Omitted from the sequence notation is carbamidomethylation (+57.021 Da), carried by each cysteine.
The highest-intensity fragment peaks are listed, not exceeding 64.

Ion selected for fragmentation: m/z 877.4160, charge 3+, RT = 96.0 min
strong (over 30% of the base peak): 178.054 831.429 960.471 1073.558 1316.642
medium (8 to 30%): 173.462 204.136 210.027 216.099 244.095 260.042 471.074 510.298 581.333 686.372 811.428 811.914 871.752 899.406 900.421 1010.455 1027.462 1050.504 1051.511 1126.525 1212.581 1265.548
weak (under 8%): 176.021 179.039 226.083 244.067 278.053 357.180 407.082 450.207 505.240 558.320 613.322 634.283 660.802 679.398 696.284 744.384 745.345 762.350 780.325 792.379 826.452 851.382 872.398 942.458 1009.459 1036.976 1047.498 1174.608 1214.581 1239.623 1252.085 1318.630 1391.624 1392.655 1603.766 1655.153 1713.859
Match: unassigned

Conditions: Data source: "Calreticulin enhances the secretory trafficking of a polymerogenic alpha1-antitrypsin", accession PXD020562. Sample organism: Homo sapiens. The sample: strain: Huh7.5; material: hepatoma cells; treatment: transfected with eYFP-ATZ; extract: GFP-Trap pull-down of eYFP-ATZ. Protease for the digest: trypsin. Fragmentation: HCD.